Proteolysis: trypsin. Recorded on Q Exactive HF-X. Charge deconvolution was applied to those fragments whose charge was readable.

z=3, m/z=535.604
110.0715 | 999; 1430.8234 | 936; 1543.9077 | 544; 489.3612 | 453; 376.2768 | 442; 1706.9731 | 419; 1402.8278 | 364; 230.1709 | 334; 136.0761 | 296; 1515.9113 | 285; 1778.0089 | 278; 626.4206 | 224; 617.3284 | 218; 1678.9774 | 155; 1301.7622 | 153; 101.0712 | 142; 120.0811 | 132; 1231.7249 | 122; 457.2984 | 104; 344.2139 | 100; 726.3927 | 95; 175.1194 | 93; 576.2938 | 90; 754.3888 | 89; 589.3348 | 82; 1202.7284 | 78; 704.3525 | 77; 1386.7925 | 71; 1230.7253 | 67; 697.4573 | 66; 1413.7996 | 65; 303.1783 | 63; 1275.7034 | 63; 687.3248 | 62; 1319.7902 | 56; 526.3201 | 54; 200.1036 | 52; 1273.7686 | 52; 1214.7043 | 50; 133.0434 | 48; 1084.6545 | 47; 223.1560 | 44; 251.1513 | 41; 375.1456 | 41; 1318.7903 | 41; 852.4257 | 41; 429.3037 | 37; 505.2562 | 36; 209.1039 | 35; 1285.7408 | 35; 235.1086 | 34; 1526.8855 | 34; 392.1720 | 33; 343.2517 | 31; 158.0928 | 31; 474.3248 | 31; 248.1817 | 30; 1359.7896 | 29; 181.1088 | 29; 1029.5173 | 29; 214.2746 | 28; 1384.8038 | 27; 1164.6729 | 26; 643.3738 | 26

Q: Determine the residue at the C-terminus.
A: The residue is arginine (R).

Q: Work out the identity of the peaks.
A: 175.1194 [y1], 392.1720 [y3], 505.2562 [y4], 576.2938 [y5], 704.3525 [y6], 344.2139 [b1], 457.2984 [b2], 617.3284 [b3], 754.3888 [b4], 1029.5173 [b6], 158.0928 [y1-NH3], 375.1456 [y3-NH3], 687.3248 [y6-NH3], 429.3037 [a2], 589.3348 [a3], 726.3927 [a4], 101.0712 [imm Q], 110.0715 [imm H], 120.0811 [imm F], 133.0434 [imm C(cam)], 230.1709 [cleaved tag]

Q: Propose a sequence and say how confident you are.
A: [TMT6plex]-NLC[Carbamidomethyl]HFQALGC[Carbamidomethyl]R
Probability correct: 99%